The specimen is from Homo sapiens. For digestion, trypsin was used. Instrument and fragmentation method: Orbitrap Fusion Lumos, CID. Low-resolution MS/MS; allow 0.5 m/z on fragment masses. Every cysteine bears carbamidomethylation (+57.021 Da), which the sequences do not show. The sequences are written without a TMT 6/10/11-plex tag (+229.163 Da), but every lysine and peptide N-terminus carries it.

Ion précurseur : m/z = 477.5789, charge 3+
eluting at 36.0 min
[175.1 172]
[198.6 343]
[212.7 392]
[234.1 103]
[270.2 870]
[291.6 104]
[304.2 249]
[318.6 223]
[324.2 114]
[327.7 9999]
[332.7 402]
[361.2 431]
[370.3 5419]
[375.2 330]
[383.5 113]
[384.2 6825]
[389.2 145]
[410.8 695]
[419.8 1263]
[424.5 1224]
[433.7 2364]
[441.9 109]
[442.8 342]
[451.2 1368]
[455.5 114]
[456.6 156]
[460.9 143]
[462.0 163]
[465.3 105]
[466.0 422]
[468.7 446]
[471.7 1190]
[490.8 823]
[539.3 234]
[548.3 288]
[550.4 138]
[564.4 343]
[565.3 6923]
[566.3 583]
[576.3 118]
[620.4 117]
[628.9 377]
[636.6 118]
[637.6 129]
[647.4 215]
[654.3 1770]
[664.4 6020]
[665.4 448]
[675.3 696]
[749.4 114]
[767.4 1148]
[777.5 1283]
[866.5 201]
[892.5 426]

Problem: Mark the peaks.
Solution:
327.7  b_4^2
565.3  y_4
384.2  b_5^2
664.4  y_5
433.7  b_6^2
654.3  b_4
451.2  y_3
777.5  y_6
471.7  precursor-18^3
767.4  b_5
270.2  b_3^2
490.8  b_7^2
566.3  y_4 13C
665.4  y_5 13C
892.5  y_7
332.7  y_5^2
212.7  b_2^2
628.9  b_9^2
548.3  y_4-17
304.2  y_2
539.3  b_3
647.4  y_5-17
866.5  b_6

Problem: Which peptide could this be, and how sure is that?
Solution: GHDDIVNFER - 0.99

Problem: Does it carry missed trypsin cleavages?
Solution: Missed cleavages: none.

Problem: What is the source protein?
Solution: Pleckstrin homology domain-containing family A member 7 (PLEKHA7, Q6IQ23), residues 328 to 337.

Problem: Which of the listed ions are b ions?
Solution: b2, b3, b4, b5, b6, b7 and b9.